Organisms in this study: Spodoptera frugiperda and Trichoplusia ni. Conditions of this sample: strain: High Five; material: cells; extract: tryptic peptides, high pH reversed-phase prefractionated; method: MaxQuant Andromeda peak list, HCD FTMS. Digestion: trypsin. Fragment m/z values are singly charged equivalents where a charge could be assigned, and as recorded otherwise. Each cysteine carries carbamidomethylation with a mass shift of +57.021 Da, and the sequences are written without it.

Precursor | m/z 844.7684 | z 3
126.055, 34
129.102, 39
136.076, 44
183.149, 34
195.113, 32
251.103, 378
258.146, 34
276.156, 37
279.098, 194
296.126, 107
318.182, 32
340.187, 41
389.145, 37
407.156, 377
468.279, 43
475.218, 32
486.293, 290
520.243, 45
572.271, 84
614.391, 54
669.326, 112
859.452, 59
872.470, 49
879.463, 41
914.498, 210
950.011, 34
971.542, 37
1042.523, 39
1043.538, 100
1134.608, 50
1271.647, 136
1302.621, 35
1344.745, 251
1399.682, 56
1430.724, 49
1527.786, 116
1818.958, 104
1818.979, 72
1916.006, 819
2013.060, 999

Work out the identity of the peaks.
129.102 (y(1)-H2O); 136.076 (immonium Y); 195.113 (PP internal); 251.103 (a(2)); 258.146 (y(2)-H2O); 276.156 (y(2)); 279.098 (b(2)); 340.187 (EPL internal); 389.145 (b(3)-H2O); 407.156 (b(3)); 468.279 (y(4)-H2O); 475.218 (PTFE internal); 486.293 (y(4)); 520.243 (b(4)); 572.271 (PPTFE internal); 614.391 (y(5)); 669.326 (PPPTFE internal); 872.470 (y(7)); 971.542 (y(8)); 1134.608 (y(9)); 1344.745 (y(11)); 1818.958 (y(15)); 1916.006 (y(16)); 2013.060 (y(17))

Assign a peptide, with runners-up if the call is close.
DYQLPPPTFEPLYVEEKPIEK - 0.99

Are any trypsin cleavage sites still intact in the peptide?
No missed cleavages.

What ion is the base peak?
The peak at m/z 2013.060 belongs to y(17), i.e. the last 17 residues (PPPTFEPLYVEEKPIEK), charge 1+.

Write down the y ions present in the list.
y2, y4, y5, y7, y8, y9, y11, y15, y16 and y17.